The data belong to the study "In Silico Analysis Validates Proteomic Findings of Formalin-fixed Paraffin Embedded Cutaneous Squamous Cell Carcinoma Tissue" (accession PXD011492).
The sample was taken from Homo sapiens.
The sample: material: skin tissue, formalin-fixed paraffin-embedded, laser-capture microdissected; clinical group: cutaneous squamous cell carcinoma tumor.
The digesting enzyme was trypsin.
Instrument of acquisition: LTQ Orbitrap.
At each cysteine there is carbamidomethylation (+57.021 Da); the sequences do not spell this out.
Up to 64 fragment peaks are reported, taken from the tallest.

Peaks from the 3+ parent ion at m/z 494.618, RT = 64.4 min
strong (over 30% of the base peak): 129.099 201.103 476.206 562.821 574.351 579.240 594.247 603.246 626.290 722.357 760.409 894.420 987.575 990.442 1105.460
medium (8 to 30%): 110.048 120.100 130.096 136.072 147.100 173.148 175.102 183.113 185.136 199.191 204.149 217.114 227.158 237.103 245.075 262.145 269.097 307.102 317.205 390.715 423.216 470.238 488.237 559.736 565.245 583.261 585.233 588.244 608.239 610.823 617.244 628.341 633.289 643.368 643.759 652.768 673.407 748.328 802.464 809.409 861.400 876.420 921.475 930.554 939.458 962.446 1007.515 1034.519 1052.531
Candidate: LLMHGKEVGSIIGK
Certainty: very likely
Lower-ranked matches: n/a
Share of listed intensity explained: 11% | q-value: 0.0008 | Observed mass: 1480.832 Da | Order not shown by the fragments: E7-V8, G9-K14
Assignments: {"562.821": "y11++", "574.351": "y6", "628.341": "y12++", "802.464": "y8", "930.554": "y9", "987.575": "y10"}